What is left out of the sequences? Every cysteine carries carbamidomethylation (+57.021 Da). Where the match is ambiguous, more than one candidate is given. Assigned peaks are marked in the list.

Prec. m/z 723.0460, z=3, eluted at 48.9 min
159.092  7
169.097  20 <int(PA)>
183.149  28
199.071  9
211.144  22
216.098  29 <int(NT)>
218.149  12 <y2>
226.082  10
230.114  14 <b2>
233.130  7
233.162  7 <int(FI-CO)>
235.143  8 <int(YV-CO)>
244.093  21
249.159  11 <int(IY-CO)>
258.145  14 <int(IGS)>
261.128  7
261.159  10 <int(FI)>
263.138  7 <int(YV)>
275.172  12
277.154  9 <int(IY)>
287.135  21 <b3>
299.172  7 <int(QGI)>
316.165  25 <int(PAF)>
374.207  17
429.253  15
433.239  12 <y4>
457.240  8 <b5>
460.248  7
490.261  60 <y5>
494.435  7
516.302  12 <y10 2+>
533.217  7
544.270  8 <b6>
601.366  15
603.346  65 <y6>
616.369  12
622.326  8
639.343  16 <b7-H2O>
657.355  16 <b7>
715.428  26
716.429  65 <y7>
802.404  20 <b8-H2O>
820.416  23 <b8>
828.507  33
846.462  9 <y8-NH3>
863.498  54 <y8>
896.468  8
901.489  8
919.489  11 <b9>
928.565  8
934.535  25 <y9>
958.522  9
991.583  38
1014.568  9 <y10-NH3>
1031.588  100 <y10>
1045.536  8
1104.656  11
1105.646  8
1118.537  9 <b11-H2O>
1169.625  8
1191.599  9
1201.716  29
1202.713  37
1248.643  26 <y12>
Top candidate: TQGIGSIYVGCPAFIIGNTAK - 0.99
Modified residues: only the fixed ones
Chemical formula: C97H155N25O29S
Monoisotopic mass: 2166.1143 Da
Mass error: +0.9 ppm
Share of listed intensity explained: 62%
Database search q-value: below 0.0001
Stretches of unproven order: T1-Q2, I4-G5, G10-C11, N18-T19, A20-K21

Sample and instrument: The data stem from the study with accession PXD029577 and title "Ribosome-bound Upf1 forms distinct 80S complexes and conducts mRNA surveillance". Sample source (organism): Saccharomyces cerevisiae. RNase I-digested lysates; anti-FLAG immunopurification of ribosomes; sucrose cushion pelleting; short SDS-PAGE, in-gel trypsin digestion; nanoLC C18 reversed-phase, 60 min gradient; data-dependent HCD MS/MS on Orbitrap Fusion Lumos or Q Exactive. Conditions of this sample: method: Orbitrap Fusion Lumos, C-terminal FLAG tag dataset. enzyme=trypsin.